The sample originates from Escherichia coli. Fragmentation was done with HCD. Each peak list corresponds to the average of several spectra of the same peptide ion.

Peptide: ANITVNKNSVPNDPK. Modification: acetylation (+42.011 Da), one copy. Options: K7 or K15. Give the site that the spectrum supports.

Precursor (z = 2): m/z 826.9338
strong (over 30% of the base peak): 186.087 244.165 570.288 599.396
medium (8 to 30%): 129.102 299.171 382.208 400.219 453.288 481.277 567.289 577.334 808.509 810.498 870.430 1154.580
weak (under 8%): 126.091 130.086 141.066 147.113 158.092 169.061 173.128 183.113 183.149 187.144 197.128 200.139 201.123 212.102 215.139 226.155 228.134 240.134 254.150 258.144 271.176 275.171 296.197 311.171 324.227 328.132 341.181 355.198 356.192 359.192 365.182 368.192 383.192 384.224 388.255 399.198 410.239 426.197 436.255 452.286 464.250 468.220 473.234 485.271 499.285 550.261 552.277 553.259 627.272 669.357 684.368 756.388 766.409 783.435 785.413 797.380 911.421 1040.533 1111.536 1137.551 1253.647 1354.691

K7 accounts for y2 at 244.165, y5 at 570.288 and y8 at 870.430, which K15 cannot do. The location is K7: ANITVNK[Acetyl]NSVPNDPK.

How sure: secure
Assigned peaks: 126.091 imm(K(ac)-NH3), 129.102 y1-H2O, 130.086 y1-NH3, 147.113 y1, 158.092 a2, 169.061 b2-NH3, 173.128 internal TV-CO, 183.113 internal TV-H2O, 186.087 b2, 187.144 internal IT-CO, 197.128 internal VP, 200.139 internal NI-CO, 201.123 internal TV, 212.102 internal PN, 215.139 internal IT, 226.155 y2-H2O, 228.134 internal NI, 244.165 y2, 271.176 a3, 299.171 b3, 311.171 internal VPN, 341.181 y3-H2O, 359.192 y3, 382.208 b4-H2O, 383.192 b4-NH3, 384.224 internal VNK[Acetyl], 399.198 internal NK[Acetyl]N, 400.219 b4, 426.197 internal VPND, 473.234 y4, 481.277 b5-H2O, 485.271 internal TVNK[Acetyl], 499.285 b5, 552.277 y5-H2O, 553.259 y5-NH3, 570.288 y5, 669.357 y6, 756.388 y7, 766.409 b7-NH3, 783.435 b7, 870.430 y8, 1040.533 y9, 1137.551 y10-NH3, 1154.580 y10, 1253.647 y11, 1354.691 y12